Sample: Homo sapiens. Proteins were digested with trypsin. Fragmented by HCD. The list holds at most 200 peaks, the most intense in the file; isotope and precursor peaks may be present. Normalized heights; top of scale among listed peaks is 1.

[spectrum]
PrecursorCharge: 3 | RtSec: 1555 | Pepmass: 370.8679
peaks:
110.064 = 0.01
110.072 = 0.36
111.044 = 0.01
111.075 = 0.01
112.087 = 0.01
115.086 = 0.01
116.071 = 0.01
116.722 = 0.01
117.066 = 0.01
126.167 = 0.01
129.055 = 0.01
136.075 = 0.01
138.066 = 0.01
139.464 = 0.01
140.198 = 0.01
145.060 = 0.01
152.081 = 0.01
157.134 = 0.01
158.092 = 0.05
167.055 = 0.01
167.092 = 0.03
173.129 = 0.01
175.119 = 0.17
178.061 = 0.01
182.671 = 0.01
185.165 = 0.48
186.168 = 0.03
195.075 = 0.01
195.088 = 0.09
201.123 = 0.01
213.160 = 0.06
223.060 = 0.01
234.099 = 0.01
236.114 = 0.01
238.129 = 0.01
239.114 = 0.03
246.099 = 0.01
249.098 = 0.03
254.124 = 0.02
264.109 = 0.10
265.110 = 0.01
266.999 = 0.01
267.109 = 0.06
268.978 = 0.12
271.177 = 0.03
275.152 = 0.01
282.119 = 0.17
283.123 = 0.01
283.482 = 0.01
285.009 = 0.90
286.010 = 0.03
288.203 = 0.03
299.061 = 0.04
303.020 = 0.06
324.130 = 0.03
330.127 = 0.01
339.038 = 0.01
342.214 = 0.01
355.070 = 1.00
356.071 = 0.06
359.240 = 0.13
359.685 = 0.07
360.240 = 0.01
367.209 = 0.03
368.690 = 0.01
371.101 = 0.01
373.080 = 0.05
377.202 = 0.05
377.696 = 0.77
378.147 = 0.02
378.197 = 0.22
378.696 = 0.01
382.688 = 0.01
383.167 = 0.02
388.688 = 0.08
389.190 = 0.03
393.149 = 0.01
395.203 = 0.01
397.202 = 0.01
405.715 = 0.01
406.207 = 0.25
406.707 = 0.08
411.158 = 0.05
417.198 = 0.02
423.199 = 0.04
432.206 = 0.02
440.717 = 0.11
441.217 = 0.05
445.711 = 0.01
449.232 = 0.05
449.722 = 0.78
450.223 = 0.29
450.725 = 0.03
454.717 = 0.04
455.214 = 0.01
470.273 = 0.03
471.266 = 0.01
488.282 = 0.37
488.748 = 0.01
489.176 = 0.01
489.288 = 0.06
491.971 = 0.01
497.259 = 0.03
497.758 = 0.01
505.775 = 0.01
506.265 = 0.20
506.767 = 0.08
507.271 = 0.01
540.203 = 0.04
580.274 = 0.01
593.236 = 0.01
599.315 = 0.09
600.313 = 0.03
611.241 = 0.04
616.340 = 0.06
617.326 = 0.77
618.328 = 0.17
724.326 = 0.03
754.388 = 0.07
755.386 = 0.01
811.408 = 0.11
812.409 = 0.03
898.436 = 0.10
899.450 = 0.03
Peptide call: VISGHQ[+0.9840]EALR
How sure: 99%
Modified residues: deamidation on Q6; Elemental formula: C47H79N15O16; Error: -0.9 ppm; Explained intensity: 67%; Species: Homo sapiens; Observed mass: 1109.582 Da
Peak labels: immonium H = 110.072, immonium H+i = 111.075, immonium R-NH3 = 112.087, SG-CO internal = 117.066, SG internal = 145.060, y1-NH3 = 158.092, GH-CO internal = 167.092, IS-CO internal = 173.129, y1 = 175.119, a2 = 185.165, a2+i = 186.168, GH internal = 195.088, IS internal = 201.123, b2 = 213.160, HQ[+0.9840]-CO internal = 239.114, SGH-H2O internal = 264.109, SGH-H2O internal+i = 265.110, HQ[+0.9840] internal = 267.109, y2-NH3 = 271.177, SGH internal = 282.119, SGH internal+i = 283.123, y2 = 288.203, GHQ[+0.9840] internal = 324.130, Q[+0.9840]EA internal = 330.127, y3-NH3 = 342.214, y3 = 359.240, y3+i = 360.240, y6-H2O²⁺ = 368.690, y6²⁺ = 377.696, y6²⁺+i = 378.197, y6²⁺+2i = 378.696, ISGH internal = 395.203, y7-H2O²⁺ = 397.202, y7²⁺ = 406.207, y7²⁺+i = 406.707, y8-H2O²⁺ = 440.717, y8-H2O²⁺+i = 441.217, y8²⁺ = 449.722, y8²⁺+i = 450.223, y8²⁺+2i = 450.725, y4-H2O = 470.273, y4 = 488.282, y4+i = 489.288, y9-H2O²⁺ = 497.259, y9-H2O²⁺+i = 497.758, y9²⁺ = 506.265, y9²⁺+i = 506.767, y9²⁺+2i = 507.271, y5-H2O = 599.315, y5-H2O+i = 600.313, y5 = 617.326, y5+i = 618.328, y6 = 754.388, y6+i = 755.386, y7 = 811.408, y7+i = 812.409, y8 = 898.436